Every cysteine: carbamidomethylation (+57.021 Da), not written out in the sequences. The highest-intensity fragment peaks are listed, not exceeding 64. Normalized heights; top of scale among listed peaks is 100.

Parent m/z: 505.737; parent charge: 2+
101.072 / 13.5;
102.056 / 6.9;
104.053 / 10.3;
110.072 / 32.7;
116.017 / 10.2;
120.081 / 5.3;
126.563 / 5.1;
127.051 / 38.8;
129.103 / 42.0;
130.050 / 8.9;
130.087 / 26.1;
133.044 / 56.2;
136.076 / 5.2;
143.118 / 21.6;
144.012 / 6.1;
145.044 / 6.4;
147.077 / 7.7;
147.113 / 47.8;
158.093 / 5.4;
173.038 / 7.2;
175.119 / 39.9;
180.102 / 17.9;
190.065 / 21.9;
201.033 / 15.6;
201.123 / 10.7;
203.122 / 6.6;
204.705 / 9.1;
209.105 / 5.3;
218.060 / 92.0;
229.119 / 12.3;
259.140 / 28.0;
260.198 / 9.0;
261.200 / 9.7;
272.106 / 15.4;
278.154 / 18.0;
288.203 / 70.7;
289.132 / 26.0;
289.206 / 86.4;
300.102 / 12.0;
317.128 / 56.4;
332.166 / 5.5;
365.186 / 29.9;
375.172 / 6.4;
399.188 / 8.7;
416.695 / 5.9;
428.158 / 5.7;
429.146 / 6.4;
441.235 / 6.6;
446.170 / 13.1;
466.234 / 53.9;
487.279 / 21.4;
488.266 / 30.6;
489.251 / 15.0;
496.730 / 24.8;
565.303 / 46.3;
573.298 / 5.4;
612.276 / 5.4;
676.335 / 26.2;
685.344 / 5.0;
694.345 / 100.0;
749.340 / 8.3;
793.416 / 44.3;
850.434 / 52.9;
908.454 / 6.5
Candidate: CGVEVTSMK (almost certain)
Modified residues: only the fixed ones
Formula: C40H71N11O15S2
Monoisotopic mass: 1009.4573 Da
Explained intensity: 56%
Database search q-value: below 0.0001
Protein's organism: Homo sapiens
Measured neutral mass: 1009.459 Da
Residues whose order the peaks leave open: none
Annotated peaks:
694.345: y6
218.060: b2
317.128: b3
133.044: a1
466.234: y4
850.434: y8
147.113: y1
565.303: y5
793.416: y7
129.103: y1-H2O
365.186: y3
676.335: y6-H2O
130.087: y1-NH3
289.132: a3
496.730: parent-H2O 2+
190.065: a2
278.154: y2
446.170: b4
229.119: int(VE)
201.123: int(VT)
104.053: immonium M
102.056: immonium E
428.158: b4-H2O

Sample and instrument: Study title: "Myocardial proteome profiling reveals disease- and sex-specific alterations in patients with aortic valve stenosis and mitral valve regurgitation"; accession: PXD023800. Sample species: Homo sapiens. Recorded for this sample: run type: pooled QC; method: Q Exactive HF-X, label-free data-dependent acquisition, unfractionated. Digestion protease: trypsin. The spectra were recorded with HCD fragmentation.